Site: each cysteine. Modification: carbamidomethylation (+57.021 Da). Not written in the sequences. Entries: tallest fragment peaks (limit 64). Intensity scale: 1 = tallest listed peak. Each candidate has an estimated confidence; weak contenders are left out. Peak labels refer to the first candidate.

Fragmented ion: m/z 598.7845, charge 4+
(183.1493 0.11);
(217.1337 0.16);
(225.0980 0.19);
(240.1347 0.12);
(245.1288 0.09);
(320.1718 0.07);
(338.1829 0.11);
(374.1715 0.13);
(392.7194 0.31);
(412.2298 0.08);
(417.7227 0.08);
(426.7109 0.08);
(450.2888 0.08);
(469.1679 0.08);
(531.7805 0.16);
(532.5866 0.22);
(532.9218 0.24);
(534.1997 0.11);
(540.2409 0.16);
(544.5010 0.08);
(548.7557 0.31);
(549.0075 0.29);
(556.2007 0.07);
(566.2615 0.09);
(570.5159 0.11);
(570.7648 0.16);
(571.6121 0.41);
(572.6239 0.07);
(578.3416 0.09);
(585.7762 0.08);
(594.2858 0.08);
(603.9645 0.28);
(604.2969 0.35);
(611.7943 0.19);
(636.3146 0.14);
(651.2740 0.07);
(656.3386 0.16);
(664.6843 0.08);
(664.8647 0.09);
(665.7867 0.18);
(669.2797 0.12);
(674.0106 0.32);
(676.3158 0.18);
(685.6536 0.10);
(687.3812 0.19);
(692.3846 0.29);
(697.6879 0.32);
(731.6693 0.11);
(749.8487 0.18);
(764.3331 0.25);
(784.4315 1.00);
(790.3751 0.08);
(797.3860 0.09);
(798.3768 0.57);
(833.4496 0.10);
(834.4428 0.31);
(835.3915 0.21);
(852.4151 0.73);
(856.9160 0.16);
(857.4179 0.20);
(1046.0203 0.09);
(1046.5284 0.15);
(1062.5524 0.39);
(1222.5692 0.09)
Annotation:
217.13: y3-NH3++
320.17: b3-H2O
338.18: b3
374.17: internal PFE
426.71: y6++
469.17: internal HSDE
531.78: y8++
532.59: y12+++
532.92: y12+++ isotope
534.20: internal PFEC
540.24: b5
548.76: y17++++
549.01: y17++++ isotope
570.52: y18++++
570.76: y18++++ isotope
578.34: y4
585.78: b10++
594.29: precursor-H2O++++
611.79: y9++
651.27: b6-H2O
665.79: b11++
669.28: b6
676.32: y10++
685.65: y16+++
692.38: y5
749.85: y11++
797.39: b7
798.38: y12++
835.39: y6-NH3
852.42: y6
1062.55: y8
Call: LSHSDEKPFECPICNQRFK (confidence 0.99)
Modifications: only the fixed ones; Molecular formula: C103H158N30O32S2; Calculated monoisotopic mass: 2391.1100 Da; Mass error: -0.5 ppm; Bonds covered: 13 of 18; From protein: Vascular endothelial zinc finger 1 (VEZF1, Q14119); Location: 194-212; Organism: Homo sapiens; Residues the ladder does not order: S4-D5, P12-I13, Q16-K19

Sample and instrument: Organism(s): Homo sapiens. The sample: strain: U2OS; treatment: hydroxyurea; time: 24 h; extract: His10-SUMO-2 conjugate purification (denaturing). Digestion of the proteins employed trypsin. Dissociation method: HCD.